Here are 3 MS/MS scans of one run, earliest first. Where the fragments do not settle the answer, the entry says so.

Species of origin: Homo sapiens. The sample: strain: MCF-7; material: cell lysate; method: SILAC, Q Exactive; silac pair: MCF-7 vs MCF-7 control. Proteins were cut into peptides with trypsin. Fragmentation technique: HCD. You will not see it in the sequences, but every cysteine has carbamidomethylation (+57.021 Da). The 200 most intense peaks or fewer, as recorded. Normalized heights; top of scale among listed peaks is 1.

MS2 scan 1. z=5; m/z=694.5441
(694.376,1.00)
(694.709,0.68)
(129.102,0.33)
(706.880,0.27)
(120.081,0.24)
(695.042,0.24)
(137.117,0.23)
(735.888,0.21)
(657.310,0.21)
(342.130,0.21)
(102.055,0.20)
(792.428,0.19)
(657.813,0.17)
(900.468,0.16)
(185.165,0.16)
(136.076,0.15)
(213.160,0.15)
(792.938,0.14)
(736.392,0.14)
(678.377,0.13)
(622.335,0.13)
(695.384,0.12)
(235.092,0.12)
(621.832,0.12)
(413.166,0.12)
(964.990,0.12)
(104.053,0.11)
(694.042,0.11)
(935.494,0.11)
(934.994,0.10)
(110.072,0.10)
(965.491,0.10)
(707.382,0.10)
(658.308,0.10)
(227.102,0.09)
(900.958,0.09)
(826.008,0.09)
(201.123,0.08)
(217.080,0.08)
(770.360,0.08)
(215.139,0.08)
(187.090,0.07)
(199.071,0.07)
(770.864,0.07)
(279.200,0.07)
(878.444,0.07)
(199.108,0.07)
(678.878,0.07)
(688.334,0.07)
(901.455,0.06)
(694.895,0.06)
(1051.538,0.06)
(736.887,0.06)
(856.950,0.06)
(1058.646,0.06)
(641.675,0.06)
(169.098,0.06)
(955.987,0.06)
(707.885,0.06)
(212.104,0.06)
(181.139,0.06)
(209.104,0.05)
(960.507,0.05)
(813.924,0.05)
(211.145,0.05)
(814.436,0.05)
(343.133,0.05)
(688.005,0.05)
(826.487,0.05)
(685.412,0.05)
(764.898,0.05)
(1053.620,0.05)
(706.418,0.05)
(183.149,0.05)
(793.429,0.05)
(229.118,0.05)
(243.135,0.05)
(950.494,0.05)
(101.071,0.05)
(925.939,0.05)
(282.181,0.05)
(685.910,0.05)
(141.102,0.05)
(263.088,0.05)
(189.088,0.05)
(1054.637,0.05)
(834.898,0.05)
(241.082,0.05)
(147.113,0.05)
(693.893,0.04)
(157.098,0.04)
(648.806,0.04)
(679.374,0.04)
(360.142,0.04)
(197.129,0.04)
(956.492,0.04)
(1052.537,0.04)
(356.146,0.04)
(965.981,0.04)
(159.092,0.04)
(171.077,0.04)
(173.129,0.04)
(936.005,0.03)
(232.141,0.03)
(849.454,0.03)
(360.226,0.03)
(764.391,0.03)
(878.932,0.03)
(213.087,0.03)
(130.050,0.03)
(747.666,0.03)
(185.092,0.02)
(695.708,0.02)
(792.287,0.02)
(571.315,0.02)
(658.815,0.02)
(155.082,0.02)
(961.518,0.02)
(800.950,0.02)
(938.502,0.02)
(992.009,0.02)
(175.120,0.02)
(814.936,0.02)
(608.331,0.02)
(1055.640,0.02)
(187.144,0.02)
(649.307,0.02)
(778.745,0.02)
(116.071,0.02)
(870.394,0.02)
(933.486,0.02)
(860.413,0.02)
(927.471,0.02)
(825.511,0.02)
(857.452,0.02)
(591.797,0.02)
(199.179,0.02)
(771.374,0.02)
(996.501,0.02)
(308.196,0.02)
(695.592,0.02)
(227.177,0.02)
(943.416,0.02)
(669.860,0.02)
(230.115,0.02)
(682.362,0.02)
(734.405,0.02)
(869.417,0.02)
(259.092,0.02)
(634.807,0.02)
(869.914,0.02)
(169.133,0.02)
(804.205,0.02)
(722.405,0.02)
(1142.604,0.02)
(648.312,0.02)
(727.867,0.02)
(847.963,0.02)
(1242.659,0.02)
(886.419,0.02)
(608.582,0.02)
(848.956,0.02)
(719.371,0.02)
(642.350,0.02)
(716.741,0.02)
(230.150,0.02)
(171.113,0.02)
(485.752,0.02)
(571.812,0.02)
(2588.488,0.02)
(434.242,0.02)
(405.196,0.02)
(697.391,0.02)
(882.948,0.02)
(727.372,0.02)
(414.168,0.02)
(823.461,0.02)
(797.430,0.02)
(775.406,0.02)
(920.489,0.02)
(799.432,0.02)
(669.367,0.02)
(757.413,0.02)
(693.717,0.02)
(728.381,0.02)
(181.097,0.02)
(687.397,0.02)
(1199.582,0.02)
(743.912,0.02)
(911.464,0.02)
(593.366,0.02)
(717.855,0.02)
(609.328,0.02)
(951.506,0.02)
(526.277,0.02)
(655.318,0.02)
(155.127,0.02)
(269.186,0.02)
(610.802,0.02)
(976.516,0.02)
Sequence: MMTKKPGMFFNPEESELDLTYGNRYKNVK picked at isotope +1 0.90
From protein: Glucose-6-phosphate 1-dehydrogenase (G6PD, P11413)
Location: 404-432
Order taken from the database: T3-F10, P12-E13, Y21-K26, N27-V28
Ion assignments: 102.055 (immonium E); 104.053 (immonium M); 120.081 (immonium F); 129.102 (y1-H2O); 136.076 (immonium Y); 147.113 (y1); 235.092 (a2); 263.088 (b2); 356.146 (internal-PEE); 360.226 (y3); 571.315 (y9^2); 571.812 (y9^2 isotope); 621.832 (y10^2); 622.335 (y10^2 isotope); 648.312 (b11-H2O^2); 648.806 (b11-NH3^2); 649.307 (b11-NH3^2 isotope); 657.310 (b11^2); 657.813 (b11^2 isotope); 669.367 (y11-H2O^2); 669.860 (y11-NH3^2); 678.377 (y11^2); 678.878 (y11^2 isotope); 679.374 (y11^2 2nd isotope); 727.372 (y12-NH3^2); 727.867 (y12-NH3^2 isotope); 735.888 (y12^2); 736.392 (y12^2 isotope); 736.887 (y12^2 2nd isotope); 770.360 (b13^2); 770.864 (b13^2 isotope); 792.428 (y13^2); 856.950 (y14^2); 857.452 (y14^2 isotope); 900.468 (y15^2); 955.987 (y16-H2O^2); 956.492 (y16-H2O^2 isotope); 964.990 (y16^2); 965.491 (y16^2 isotope); 1199.582 (b10); 1242.659 (y10)

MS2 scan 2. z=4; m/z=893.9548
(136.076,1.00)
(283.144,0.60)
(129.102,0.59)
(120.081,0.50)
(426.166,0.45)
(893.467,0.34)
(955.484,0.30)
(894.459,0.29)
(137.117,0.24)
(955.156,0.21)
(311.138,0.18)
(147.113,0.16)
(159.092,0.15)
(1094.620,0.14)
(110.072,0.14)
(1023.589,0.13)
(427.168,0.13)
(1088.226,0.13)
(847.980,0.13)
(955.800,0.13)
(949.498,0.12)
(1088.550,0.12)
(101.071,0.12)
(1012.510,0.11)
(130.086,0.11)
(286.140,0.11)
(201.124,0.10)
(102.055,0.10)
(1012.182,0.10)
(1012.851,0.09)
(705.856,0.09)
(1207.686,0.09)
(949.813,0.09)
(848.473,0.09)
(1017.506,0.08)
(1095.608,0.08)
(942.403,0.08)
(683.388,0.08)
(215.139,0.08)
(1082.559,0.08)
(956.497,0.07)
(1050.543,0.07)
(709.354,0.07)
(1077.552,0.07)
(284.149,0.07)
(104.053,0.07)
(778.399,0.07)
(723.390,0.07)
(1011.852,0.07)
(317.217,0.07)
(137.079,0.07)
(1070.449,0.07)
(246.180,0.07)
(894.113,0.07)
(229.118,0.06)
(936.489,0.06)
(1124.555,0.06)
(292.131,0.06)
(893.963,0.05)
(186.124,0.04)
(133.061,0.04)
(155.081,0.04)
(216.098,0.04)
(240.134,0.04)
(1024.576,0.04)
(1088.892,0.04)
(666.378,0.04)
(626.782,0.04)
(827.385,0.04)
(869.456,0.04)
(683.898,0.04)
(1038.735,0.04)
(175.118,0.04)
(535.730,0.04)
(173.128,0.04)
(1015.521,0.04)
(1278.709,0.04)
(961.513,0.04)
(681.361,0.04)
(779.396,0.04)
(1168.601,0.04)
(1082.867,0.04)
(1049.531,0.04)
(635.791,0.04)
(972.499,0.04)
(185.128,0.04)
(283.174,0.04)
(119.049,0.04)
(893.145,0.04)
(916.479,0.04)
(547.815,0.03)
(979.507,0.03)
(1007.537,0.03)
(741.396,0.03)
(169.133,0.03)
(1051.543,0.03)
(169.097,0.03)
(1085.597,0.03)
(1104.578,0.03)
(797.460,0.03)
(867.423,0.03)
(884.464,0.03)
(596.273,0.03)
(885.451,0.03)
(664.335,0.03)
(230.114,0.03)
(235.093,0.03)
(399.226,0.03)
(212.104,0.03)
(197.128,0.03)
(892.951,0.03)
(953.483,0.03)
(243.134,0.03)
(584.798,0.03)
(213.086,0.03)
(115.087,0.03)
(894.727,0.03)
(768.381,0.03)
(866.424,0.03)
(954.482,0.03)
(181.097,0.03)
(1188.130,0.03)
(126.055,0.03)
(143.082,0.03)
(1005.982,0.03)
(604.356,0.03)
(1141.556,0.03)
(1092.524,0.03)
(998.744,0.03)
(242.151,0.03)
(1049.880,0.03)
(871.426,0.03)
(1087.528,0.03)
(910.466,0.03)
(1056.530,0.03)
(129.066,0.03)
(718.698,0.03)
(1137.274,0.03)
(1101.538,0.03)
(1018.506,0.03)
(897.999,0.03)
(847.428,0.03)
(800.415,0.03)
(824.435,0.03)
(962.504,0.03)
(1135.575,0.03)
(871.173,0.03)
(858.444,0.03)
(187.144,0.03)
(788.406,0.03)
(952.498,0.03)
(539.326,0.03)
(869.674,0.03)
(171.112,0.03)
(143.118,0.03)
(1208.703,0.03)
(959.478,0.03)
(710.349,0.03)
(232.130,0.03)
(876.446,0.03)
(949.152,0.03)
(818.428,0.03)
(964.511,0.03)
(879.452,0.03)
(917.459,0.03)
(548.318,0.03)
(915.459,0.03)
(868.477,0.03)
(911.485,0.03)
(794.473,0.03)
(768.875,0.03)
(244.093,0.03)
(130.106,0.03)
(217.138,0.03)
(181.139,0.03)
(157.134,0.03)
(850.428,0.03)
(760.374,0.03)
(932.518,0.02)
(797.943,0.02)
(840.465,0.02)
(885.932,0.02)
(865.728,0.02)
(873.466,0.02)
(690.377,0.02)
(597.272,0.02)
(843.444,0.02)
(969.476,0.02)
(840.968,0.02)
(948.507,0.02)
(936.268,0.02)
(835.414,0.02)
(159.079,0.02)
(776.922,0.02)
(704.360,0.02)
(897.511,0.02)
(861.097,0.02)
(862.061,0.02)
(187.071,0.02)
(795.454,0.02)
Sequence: YFDLGLPNRDQTDDQVTIDSALATQKYSVAVK picked at isotope +1 0.80
Ion assignments: 101.071 (immonium Q); 120.081 (immonium F); 129.102 (y1-H2O); 130.086 (y1-NH3); 130.106 (y1-H2O isotope); 136.076 (immonium Y); 137.079 (immonium Y isotope); 143.118 (internal-LG-CO); 147.113 (y1); 157.134 (internal-AL-CO); 171.112 (internal-LG); 173.128 (internal-VT-CO); 185.128 (internal-AL); 187.144 (internal-TI-CO); 197.128 (internal-TI-H2O); 201.124 (internal-VT); 212.104 (internal-PN); 215.139 (internal-TI); 216.098 (internal-DQ-CO); 229.118 (internal-DL); 230.114 (internal-QT); 244.093 (internal-DQ); 246.180 (y2); 283.144 (a2); 284.149 (a2 isotope); 286.140 (internal-DLG); 311.138 (b2); 317.217 (y3); 399.226 (internal-DLGL); 426.166 (b3); 427.168 (b3 isotope); 547.815 (y10^2); 548.318 (y10^2 isotope); 596.273 (b5); 597.272 (b5 isotope); 604.356 (y11^2); 666.378 (y6); 681.361 (a6); 683.388 (y13^2); 709.354 (b6); 788.406 (b7-H2O); 794.473 (y7); 797.460 (y15^2); 847.980 (y16^2); 897.511 (y17^2); 955.156 (y26^3); 955.484 (y26^3 isotope); 969.476 (b26^3); 1011.852 (y28^3); 1012.182 (y28^3 isotope); 1012.510 (y28^3 2nd isotope); 1012.851 (y28^3 3rd isotope); 1023.589 (y9); 1049.531 (y29^3); 1094.620 (y10); 1207.686 (y11)

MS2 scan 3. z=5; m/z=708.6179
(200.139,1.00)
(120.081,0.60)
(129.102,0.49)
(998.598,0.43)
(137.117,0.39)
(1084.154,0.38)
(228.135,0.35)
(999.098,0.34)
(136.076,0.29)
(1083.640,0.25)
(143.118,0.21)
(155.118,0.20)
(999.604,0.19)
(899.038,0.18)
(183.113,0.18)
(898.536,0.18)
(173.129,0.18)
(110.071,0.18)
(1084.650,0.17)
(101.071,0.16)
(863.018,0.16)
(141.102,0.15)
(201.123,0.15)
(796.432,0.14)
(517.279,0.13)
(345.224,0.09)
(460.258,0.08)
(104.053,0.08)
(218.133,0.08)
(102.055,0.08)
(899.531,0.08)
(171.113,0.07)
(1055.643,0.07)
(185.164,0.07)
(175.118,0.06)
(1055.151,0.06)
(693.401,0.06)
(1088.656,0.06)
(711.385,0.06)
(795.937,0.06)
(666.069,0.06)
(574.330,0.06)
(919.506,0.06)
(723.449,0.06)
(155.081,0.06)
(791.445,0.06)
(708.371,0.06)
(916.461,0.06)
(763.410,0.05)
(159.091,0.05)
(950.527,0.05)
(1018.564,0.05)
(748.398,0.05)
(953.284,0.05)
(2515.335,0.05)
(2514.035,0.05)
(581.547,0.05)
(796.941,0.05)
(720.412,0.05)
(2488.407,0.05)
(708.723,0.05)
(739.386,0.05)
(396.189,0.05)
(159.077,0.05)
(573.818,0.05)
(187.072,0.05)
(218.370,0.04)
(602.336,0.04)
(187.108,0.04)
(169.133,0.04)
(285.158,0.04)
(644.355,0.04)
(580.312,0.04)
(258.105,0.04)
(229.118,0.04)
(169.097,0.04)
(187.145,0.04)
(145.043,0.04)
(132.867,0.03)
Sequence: NIPRGPQLAAQNLGISLANLLLSKGAKNILDVAR 0.90
From protein: Porphobilinogen deaminase (HMBS, P08397)
Location: 322-355
Order taken from the database: N1-I2, P3-Q7, L8-A10, N12-L13, S16-L17, N19-L30, V32-A33
Ion assignments: 101.071 (immonium Q); 175.118 (y1); 200.139 (a2); 228.135 (b2); 345.224 (y3); 460.258 (y4); 573.818 (b11^2); 666.069 (y19^3); 763.410 (b7); 863.018 (y16^2); 898.536 (y17^2); 899.038 (y17^2 isotope); 899.531 (y17^2 2nd isotope); 998.598 (y19^2); 999.098 (y19^2 isotope); 999.604 (y19^2 2nd isotope); 1018.564 (b10); 1055.151 (y20^2); 1083.640 (y21^2)